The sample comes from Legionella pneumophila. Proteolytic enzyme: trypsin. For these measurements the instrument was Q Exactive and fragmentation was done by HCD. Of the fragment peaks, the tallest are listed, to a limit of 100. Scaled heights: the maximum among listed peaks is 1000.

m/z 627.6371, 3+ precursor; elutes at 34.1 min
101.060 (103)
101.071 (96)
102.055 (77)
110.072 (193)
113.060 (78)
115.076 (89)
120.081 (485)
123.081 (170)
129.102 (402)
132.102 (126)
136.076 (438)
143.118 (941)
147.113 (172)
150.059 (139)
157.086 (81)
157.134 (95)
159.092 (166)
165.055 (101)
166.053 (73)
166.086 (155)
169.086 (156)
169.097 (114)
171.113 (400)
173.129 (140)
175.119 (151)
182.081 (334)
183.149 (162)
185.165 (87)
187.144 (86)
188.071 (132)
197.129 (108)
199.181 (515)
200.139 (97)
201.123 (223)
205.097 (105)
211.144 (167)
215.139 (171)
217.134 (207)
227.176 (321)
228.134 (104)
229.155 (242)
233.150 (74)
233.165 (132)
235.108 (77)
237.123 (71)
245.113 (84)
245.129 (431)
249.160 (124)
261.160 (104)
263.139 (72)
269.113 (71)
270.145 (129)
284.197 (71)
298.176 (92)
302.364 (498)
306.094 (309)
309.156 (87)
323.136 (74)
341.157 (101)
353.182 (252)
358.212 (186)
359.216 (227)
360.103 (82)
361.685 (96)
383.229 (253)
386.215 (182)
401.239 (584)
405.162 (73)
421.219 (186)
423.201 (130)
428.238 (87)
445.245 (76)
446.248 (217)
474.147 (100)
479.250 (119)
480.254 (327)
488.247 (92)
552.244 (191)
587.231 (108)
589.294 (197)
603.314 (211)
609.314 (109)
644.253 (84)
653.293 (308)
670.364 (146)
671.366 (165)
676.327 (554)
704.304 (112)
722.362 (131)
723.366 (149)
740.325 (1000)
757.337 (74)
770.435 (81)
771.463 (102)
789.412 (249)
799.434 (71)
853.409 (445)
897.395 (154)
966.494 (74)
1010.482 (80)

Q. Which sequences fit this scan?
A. AVDDENLGTLISTEM[Oxidation]TR
Probability: 99%

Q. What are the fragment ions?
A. 175.119 = y1; 423.201 = y3; 552.244 = y4; 653.293 = y5; 740.325 = y6; 853.409 = y7; 966.494 = y8; 171.113 = b2; 644.253 = b6; 757.337 = b7; 488.247 = y4-CH4SO; 589.294 = y5-CH4SO; 676.327 = y6-CH4SO; 789.412 = y7-CH4SO; 897.395 = b9-H2O; 1010.482 = b10-H2O; 143.118 = a2; 360.103 = internal DDE; 474.147 = internal DDEN; 102.055 = immonium E

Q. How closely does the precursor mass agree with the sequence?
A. Since the calculated m/z is 627.6351, the error works out to +3.3 ppm.

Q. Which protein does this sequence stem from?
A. NADH-quinone oxidoreductase (JBJ86_04390, A0AAN5PEI8), residues 129 to 145; number of other genes with the same peptide: 3.

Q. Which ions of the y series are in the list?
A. y1, y3, y4, y5, y6, y7 and y8.

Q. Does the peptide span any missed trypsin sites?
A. The peptide contains none.